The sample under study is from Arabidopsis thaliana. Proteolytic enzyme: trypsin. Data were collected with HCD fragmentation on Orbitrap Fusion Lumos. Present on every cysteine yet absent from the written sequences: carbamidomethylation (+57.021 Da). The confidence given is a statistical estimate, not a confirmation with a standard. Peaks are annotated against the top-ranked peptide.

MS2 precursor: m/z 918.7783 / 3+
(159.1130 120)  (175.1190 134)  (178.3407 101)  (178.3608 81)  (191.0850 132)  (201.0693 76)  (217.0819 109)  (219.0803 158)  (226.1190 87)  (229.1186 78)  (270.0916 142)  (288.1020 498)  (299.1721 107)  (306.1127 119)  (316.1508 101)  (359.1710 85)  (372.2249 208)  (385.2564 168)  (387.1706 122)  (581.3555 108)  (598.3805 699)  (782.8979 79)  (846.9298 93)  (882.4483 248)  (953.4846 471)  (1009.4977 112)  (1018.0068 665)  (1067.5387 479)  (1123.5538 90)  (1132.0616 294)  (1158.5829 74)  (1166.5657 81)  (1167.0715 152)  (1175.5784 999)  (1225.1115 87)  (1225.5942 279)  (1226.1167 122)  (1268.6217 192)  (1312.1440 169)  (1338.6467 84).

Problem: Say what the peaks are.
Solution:
175.1190,y1 +R
385.2564,y3 +PL
598.3805,y5 +GR
782.8979,y13++
846.9298,y14++ +Q
882.4483,y15++ +A
953.4846,y17++ +AA
1018.0068,y18++ +E
1067.5387,y19++ +V
1132.0616,y20++ +E
1175.5784,y21++ +S
1225.1115,y22++ +V
1268.6217,y23++ +S
1312.1440,y24++ +S
219.0803,b2 +MS
306.1127,b3 +S
581.3555,y5-NH3
1158.5829,y10-NH3
1009.4977,y18-NH3++
1123.5538,y20-NH3++
1166.5657,y21-H2O++
1167.0715,y21-NH3++
201.0693,b2-H2O
288.1020,b3-H2O
387.1706,b4-H2O
191.0850,a2
217.0819,internal SE
229.1186,internal EV
316.1508,internal VSE

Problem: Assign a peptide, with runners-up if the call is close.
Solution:
  MSSVSEVEAAAQQFNGYELDGRPLR (confident)

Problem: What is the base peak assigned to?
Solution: For m/z 1175.5784, the assignment is y21++: the last 21 residues (SEVEAAAQQFNGYELDGRPLR), charge 2+.

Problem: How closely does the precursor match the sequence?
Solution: Since the calculated m/z is 918.7766, the error works out to +1.9 ppm.

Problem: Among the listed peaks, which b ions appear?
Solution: b2 and b3.